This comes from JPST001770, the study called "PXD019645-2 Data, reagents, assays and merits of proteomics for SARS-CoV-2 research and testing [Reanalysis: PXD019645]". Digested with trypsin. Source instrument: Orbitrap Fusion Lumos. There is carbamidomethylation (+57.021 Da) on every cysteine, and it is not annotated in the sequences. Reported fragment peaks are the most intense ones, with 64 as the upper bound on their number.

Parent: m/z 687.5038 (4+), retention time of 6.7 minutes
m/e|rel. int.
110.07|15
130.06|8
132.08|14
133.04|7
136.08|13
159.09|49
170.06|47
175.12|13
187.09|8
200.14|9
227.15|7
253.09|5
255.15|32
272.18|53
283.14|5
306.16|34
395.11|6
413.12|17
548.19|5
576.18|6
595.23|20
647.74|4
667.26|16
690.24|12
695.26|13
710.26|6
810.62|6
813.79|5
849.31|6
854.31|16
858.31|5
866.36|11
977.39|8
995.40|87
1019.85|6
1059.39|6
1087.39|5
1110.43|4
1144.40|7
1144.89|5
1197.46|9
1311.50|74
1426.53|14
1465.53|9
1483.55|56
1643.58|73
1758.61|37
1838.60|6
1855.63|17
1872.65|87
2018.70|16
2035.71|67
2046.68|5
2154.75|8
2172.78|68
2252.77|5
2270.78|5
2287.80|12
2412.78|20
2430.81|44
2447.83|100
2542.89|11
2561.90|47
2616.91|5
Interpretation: WICDHYNDCGDNSDERDCEMR (99%)
Modifications: only the fixed ones | Elemental formula: C107H155N35O43S4 | Backbone bonds with an ion: 19 of 20 | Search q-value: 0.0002
Explained peaks: immonium H 110.07, immonium C(cam) 133.04, immonium Y 136.08, immonium W 159.09, y1 175.12, int. DH 253.09, a2 272.18, y2 306.16, int. CDH 413.12, int. CDHY 576.18, y4 595.23, y10-NH3^2+ 647.74, y5 710.26, y13-NH3^2+ 813.79, y20^3+ 854.31, y6 866.36, y7-H2O 977.39, y7 995.40, b8-NH3 1087.39, y8 1110.43, y18^2+ 1144.40, y9 1197.46, y10 1311.50, y11 1426.53, y12-H2O 1465.53, y12 1483.55, y13 1643.58, y14 1758.61, y15-NH3 1855.63, y15 1872.65, y16-NH3 2018.70, y16 2035.71, y17-H2O 2154.75, y17 2172.78, y18-NH3 2270.78, y18 2287.80, y19-NH3 2430.81, y19 2447.83, y20-H2O 2542.89